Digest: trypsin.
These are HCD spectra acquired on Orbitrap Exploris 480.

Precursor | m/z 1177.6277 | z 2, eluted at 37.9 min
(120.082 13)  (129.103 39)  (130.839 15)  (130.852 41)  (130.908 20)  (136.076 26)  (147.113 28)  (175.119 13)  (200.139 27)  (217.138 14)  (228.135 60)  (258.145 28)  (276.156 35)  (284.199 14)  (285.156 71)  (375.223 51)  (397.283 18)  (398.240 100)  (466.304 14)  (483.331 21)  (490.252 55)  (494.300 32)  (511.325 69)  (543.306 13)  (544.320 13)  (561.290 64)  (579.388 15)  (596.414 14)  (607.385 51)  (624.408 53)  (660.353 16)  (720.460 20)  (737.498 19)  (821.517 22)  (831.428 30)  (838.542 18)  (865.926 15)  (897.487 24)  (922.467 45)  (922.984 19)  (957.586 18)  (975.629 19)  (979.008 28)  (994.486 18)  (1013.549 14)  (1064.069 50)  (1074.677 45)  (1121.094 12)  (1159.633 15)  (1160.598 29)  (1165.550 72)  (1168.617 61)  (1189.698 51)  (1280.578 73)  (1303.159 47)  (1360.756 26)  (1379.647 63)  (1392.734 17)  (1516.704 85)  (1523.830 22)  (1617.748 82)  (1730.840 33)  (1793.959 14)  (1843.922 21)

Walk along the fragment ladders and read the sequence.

Precursor m/z = 1177.6277, charge = 2+, neutral mass = 2353.241 Da.

Stepping through the y ions from the C-terminus, beginning from water plus a proton (19.018):
y1 147.113: +128.095 = K
y2 276.156: +129.043 = E
y3 375.223: +99.067 = V
y4 490.252: +115.029 = D
y5 561.290: +71.038 = A
y6 660.353: +99.063 = V
y8 831.428: +171.075 = tentatively G + N, order unknown
y9 994.486: +163.058 = Y
y11 1165.550: +171.064 = tentatively G + N, order unknown
y12 1280.578: +115.028 = D
y13 1379.647: +99.069 = V
y14 1516.704: +137.057 = H
y15 1617.748: +101.044 = T
y16 1730.840: +113.092 = L/I
y17 1843.922: +113.082 = L/I
From the last y ion to the whole peptide (MH+): 510.33 = a gap of unknown composition

b-ion ladder, read starting at the N-terminus, from a single proton (1.007):
b2 228.135: +227.128 = tentatively A + R, or L/I + N, or Q + V, order unknown
b3 285.156: +57.021 = G
b4 398.240: +113.084 = L/I
b5 511.325: +113.085 = L/I
b6 624.408: +113.083 = L/I
b7 737.498: +113.090 = L/I
b8 838.542: +101.044 = T
b10 1074.677: +236.135 = tentatively H + V, order unknown
b11 1189.698: +115.021 = D
b13 1360.756: +171.058 = tentatively G + N, order unknown
b14 1523.830: +163.074 = Y
b? 1793.959: +270.129 = tentatively N + R, order unknown

Result: (227.128 Da)GLLLLTHVD(171.058 Da)Y(171.075 Da)VADVEK, incomplete where a mass is shown. L is written for L/I.

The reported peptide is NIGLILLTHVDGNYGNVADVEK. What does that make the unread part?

Gap 227.128 -> NI (227.127)
Gap 171.058 -> GN (171.064)
Gap 171.075 -> GN (171.064)
Peptide mass: 2353.228 Da (calculated).

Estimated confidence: 99%
Peaks accounted for:
y1 147.113
y2 276.156
y3 375.223
y4 490.252
y5 561.290
y6 660.353
y8 831.428
y9 994.486
y11 1165.550
y12 1280.578
y13 1379.647
y14 1516.704
y15 1617.748
y16 1730.840
y16++ 865.926
y17 1843.922
y17++ 922.467
y18++ 979.008
y20++ 1064.069
b2 228.135
b3 285.156
b4 398.240
b5 511.325
b6 624.408
b7 737.498
b8 838.542
b10 1074.677
b11 1189.698
b13 1360.756
b14 1523.830
b17 1793.959
b17++ 897.487
y1-H2O 129.103
y2-H2O 258.145
b5-NH3 494.300
b6-NH3 607.385
b7-NH3 720.460
b8-NH3 821.517
b9-H2O 957.586
a2 200.139
a5 483.331
a6 596.414
prec-H2O++ 1168.617
int. IGL 284.199
int. IGLI 397.283
imm. Y 136.076